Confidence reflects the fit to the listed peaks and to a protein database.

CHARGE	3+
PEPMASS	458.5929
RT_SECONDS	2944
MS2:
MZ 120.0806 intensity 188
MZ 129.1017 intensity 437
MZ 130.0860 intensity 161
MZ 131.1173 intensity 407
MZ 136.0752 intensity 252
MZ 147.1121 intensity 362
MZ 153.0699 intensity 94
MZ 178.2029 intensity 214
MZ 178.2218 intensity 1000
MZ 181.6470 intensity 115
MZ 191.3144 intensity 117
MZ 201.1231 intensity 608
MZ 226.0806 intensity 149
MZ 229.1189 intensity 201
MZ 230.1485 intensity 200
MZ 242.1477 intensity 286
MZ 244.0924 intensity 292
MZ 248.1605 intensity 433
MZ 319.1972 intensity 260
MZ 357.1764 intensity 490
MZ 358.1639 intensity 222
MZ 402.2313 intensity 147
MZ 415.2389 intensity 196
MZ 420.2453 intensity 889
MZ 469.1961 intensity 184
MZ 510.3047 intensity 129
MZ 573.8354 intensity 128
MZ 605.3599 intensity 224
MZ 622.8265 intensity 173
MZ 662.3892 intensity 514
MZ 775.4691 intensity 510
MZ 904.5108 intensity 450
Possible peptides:
* LQDLELK[GG]TATK (99%)
Chemical formula: C59H104N16O21; Calculated mass: 1372.7562 Da; Bonds covered: 9 of 10; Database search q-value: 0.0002; Source protein: Vigilin (HDLBP, Q00341); Residues: 173-183
Fragment ions: y4 (420.2453); int DL-28 (201.1231); y5 (662.3892); y6 (775.4691); b3 (357.1764); y7 (904.5108); y1-18 (129.1017); y2 (248.1605); y1 (147.1121); int QD (244.0924); b2 (242.1477); y3 (319.1972); int DLE (358.1639); int DL (229.1189); y2-18 (230.1485); y1-17 (130.0860); y4-18 (402.2313)

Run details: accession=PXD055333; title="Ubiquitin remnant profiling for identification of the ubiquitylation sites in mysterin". Species: Homo sapiens. Experimental condition: strain: HEK293T; material: cells; genotype: mysterin RING finger and RZ finger mutant (H4014N/H4509A) overexpression; extract: K-ε-GG ubiquitin remnant peptide enrichment. Cleaved with trypsin. Instrument: Orbitrap Fusion Lumos (fragmentation by HCD).